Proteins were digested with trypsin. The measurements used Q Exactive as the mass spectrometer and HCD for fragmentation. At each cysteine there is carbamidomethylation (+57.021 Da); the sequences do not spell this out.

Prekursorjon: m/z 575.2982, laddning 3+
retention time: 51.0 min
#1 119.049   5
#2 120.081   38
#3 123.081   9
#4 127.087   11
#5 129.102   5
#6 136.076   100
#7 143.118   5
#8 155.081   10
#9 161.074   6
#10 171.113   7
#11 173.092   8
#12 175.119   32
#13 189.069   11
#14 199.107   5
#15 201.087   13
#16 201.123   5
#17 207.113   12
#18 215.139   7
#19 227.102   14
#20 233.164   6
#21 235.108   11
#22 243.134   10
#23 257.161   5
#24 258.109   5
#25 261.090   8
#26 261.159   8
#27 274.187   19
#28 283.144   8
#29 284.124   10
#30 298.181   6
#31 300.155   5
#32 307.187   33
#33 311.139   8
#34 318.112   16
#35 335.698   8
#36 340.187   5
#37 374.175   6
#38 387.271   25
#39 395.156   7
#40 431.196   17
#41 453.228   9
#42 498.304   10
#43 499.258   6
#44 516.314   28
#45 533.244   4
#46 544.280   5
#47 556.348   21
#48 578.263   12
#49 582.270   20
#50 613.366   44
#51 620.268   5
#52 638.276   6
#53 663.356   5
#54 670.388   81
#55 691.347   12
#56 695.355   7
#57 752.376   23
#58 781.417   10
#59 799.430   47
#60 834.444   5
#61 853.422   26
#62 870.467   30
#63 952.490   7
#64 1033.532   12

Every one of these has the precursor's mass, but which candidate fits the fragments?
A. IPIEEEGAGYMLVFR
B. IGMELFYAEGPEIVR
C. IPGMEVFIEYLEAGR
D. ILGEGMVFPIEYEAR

IGMELFYAEGPEIVR, labeled B. Tally of matched b and y ions: 1 for A, 15 for B, 1 for C and 1 for D.

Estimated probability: 99%
Identified fragments: 136.076: Y immonium, 670.388: y6, 799.430: y7, 613.366: y5, 120.081: F immonium, 307.187: y5(2+), 175.119: y1, 870.467: y8, 516.314: y4, 387.271: y3, 274.187: y2, 431.196: b4, 318.112: int. GME, 227.102: int. PE, 201.087: int. AE, 691.347: b6, 207.113: int. YA-CO, 1033.532: y9, 127.087: int. GP-CO, 235.108: int. YA, 189.069: int. GM, 284.124: int. EGP, 781.417: y7-H2O, 243.134: int. EL, 155.081: int. GP, 498.304: y4-H2O, 173.092: int. AE-CO, 261.090: int. ME, 283.144: int. FY-CO, 335.698: y6(2+), 311.139: int. FY, 261.159: int. LF, 215.139: int. EL-CO, 171.113: b2, 298.181: y5-H2O(2+), 161.074: int. GM-CO, 374.175: int. MEL, 233.164: int. LF-CO, 143.118: a2, 199.107: int. PE-CO, 663.356: a6, 544.280: b5, 258.109: int. AEG, 340.187: int. PEI, 257.161: y2-NH3
Probably mixed in: EDVQTTVVTGIEMFR, charge 3, m/z 575.63; its peaks: 453.228: y3, 582.270: y4, 695.355: y5, 752.376: y6, 853.422: y7, 952.490: y8